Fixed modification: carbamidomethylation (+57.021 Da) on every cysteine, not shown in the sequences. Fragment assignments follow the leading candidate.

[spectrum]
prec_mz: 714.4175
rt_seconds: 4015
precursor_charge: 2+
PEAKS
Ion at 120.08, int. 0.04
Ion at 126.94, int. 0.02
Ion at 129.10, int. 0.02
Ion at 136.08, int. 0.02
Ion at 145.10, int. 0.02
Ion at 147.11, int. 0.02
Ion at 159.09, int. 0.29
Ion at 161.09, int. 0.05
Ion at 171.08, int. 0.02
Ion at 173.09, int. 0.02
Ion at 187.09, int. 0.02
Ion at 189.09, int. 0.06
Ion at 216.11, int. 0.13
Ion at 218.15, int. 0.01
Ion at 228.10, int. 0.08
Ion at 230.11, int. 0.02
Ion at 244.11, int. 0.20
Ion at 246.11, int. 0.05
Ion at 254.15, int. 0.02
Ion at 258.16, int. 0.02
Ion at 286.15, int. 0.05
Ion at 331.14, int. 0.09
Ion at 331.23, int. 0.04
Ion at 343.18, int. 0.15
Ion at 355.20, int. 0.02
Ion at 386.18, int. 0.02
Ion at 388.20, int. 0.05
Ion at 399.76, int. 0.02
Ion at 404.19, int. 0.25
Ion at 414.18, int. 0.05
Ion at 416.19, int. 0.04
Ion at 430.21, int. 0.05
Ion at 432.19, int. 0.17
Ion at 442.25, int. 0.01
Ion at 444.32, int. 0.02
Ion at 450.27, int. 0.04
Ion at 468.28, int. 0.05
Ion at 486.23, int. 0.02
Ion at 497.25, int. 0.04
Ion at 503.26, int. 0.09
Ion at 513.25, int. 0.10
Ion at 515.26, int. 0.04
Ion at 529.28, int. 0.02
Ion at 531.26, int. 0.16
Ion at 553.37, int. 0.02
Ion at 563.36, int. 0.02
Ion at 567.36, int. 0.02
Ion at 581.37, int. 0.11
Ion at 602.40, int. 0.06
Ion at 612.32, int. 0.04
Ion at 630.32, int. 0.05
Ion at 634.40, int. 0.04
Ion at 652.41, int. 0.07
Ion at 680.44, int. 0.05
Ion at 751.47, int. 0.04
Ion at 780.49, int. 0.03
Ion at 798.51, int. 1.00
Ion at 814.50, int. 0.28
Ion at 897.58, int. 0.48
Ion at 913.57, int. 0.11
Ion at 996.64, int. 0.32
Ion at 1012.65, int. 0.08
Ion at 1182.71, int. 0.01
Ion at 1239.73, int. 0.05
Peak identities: y1 +K (147.11), y8 (814.50), y9 +V (913.57), y10 +V (1012.65), b2 +TA (173.09), b3 +G (230.11), b4 +W (416.19), b5 +V (515.26), y1-H2O (129.10), b5-H2O (497.25), a2 (145.10), a4 (388.20), imm W (159.09)
Putative peptide: TAGWVVPVGTLLSK
ID confidence: highly likely
Backbone bonds with an ion: 6 of 13 | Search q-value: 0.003 | Observed mass: 1426.820 Da | Order not shown by the fragments: T1-A2, P7-S13

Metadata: Protease: trypsin. Peptide fragmentation: HCD.